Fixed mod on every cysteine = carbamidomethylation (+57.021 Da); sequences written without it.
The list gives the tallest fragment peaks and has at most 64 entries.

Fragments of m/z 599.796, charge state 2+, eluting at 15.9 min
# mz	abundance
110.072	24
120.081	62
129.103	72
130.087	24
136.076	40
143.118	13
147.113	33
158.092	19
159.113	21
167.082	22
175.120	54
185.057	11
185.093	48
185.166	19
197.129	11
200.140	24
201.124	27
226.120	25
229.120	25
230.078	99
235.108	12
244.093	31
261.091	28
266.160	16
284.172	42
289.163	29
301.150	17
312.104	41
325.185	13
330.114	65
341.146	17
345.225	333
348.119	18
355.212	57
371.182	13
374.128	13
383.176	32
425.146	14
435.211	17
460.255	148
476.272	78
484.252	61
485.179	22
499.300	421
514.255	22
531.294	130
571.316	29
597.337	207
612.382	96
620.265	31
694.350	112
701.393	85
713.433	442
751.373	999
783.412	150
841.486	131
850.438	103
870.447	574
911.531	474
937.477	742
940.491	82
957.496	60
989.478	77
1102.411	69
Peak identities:
y1 +K: 147.113
y2 +H: 284.172
y3 +A: 355.212
y4 +E: 484.252
y5 +I: 597.337
y6 +W: 783.412
y7 +S: 870.447
b3 +DGG: 230.078
y1-H2O: 129.103
y1-NH3: 130.087
y2-H2O: 266.160
H immonium: 110.072
Possible peptides:
- DGGVSWIEAHK - firm
Modified residues: none
Theoretical neutral mass: 1197.5778 Da
Bond coverage: 8 of 10
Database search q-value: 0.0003
Precursor neutral mass: 1197.577 Da

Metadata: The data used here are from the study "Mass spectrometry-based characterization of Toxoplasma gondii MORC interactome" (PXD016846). The study covers Toxoplasma gondii RH and Toxoplasma gondii PRU. Recorded for this sample: genotype: HA-Flag-tagged MORC, ku80 knockout; material: parasite cell extract, affinity purified eluate gel band; treatment: anti-FLAG pull-down of MORC. The proteins had been digested by trypsin.